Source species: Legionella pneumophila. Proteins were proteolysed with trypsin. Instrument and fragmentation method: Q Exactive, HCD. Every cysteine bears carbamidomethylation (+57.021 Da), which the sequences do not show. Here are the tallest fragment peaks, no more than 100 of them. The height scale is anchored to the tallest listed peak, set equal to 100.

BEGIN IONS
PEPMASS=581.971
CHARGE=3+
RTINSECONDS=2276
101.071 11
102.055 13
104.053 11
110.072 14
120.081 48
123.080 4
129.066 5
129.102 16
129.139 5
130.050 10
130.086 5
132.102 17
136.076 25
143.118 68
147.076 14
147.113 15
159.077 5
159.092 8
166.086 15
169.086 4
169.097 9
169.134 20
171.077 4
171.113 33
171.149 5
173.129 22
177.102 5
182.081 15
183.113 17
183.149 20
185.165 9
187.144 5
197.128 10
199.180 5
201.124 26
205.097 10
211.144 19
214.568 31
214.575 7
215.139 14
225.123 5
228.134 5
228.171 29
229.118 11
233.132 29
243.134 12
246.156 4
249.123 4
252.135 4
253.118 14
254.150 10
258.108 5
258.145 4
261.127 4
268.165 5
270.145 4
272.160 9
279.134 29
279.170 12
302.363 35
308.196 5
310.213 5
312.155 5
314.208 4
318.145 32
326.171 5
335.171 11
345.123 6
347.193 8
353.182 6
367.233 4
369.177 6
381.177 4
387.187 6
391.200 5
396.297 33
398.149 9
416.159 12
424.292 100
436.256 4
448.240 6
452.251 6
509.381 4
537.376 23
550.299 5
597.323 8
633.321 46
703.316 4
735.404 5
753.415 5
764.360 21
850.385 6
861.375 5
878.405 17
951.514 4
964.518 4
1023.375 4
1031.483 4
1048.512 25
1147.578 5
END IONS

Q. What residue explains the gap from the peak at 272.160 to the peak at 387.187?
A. With a residue mass of 115.027, aspartate (D) matches the gap of 115.027.

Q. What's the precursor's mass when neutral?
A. The value is 1742.891 Da, the product of (m/z − 1.00728) and 3.

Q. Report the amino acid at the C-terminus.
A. Residue: lysine (K).

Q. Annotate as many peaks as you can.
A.
147.11 y1
347.19 y3
448.24 y4
633.32 y6
764.36 y7
878.41 y8
1048.51 y10
1147.58 y11
171.11 b2
272.16 b3
387.19 b4
597.32 b6
753.42 b8
129.10 y1-H2O
130.09 y1-NH3
258.15 y2-H2O
861.38 y8-NH3
1031.48 y10-NH3
254.15 b3-H2O
369.18 b4-H2O
735.40 b8-H2O
143.12 a2
310.21 internal-PIV
326.17 internal-DPI
367.23 internal-PIVG
101.07 Q immonium
102.06 E immonium
104.05 M immonium

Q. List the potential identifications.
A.
1. GLTDPIVGLNMGQTAEK (99%)

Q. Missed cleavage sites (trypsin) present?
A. No site was missed.

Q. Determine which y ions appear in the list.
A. y1, y3, y4, y6, y7, y8, y10 and y11.